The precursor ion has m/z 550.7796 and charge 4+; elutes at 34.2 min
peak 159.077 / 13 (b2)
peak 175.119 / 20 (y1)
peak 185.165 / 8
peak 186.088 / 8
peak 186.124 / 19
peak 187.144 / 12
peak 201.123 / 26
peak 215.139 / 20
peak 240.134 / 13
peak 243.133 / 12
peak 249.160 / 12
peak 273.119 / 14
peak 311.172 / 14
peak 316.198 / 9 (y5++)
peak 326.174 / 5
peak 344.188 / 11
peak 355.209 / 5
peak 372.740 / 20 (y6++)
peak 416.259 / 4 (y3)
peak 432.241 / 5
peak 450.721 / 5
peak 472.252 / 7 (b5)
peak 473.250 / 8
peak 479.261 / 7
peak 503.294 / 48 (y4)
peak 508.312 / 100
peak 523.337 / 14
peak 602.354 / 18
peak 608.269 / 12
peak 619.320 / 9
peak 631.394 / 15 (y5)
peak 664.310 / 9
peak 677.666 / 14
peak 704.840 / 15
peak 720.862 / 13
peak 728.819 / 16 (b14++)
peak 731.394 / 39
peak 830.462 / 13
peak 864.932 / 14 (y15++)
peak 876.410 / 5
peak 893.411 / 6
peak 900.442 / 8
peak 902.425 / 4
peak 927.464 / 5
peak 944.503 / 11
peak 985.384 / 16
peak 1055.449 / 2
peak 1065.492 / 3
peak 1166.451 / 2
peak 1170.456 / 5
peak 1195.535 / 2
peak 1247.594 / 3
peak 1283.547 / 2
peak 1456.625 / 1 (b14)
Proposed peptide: TGKGQPGDRDDVDDLKSQLR
Match probability: 90%
Mods: none | Formula: C89H150N30O35 | Calculated monoisotopic mass: 2199.0880 Da | Mass error: +0.6 ppm | Cleavages seen: 7 of 19 | Protein's organism: Mus musculus | Precursor neutral mass: 2199.089 Da

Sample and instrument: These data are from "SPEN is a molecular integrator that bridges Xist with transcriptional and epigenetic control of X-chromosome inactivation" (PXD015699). This one is from Mus musculus. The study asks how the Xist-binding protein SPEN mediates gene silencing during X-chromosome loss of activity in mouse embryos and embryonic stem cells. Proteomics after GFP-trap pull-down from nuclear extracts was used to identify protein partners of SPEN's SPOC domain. Recorded for this sample: material: nuclear extract; extract: GFP-trap immunoprecipitate. Digestion: trypsin. The instrument was Q Exactive HF-X, and the fragmentation method was HCD.